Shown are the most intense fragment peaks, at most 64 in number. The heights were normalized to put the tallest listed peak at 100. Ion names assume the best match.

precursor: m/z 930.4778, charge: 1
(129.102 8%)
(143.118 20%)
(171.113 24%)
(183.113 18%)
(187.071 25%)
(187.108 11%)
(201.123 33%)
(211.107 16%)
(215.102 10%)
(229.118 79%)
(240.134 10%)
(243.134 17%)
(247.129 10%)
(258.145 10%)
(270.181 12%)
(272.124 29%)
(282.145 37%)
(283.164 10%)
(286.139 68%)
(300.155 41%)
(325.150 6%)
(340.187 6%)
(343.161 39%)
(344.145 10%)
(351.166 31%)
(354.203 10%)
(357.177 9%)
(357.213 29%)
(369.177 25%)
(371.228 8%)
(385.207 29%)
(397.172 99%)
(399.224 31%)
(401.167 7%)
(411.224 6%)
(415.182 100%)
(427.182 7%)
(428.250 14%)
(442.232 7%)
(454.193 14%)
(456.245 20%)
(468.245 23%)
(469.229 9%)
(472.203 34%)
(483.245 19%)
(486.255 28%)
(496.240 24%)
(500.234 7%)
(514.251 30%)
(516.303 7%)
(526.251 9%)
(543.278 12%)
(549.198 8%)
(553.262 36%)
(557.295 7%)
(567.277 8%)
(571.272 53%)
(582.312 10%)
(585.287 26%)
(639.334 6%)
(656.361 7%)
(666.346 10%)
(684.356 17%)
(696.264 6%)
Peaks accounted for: 415.182 = b4 | 397.172 = b4-H2O | 229.118 = b2 | 286.139 = VAD internal | 571.272 = b6 | 300.155 = b3 | 343.161 = ADVG internal | 553.262 = b6-H2O | 201.123 = a2 | 399.224 = y4-H2O | 514.251 = b5 | 385.207 = VADV internal | 272.124 = DVG internal | 486.255 = a5 | 187.071 = AD internal | 496.240 = b5-H2O | 171.113 = VA internal | 143.118 = VA-CO internal | 684.356 = b7 | 243.134 = IE internal | 543.278 = a6 | 270.181 = VGI internal | 187.108 = DV-CO internal | 666.346 = b7-H2O | 215.102 = DV internal | 247.129 = y2 | 516.303 = y5 | 656.361 = a7
Proposed peptides:
1) EVADVGIEV [near certain, 99%]
Formula: C40H67N9O16
Calculated monoisotopic mass: 929.4706 Da
Precursor mass error: -0.1 ppm
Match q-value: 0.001
From protein: Zinc finger protein 800 (ZNF800, Q2TB10)
Residues: 601-609
Stretches of unproven order: E1-V2, E8-V9

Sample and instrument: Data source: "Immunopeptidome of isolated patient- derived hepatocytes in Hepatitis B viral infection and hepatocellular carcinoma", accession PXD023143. The sample is from Homo sapiens. Conditions of this sample: extract: HLA-I bound peptides (immunoprecipitation). No protease was used to prepare these peptides. Fragment spectra were generated by HCD and measured on Orbitrap Fusion Lumos.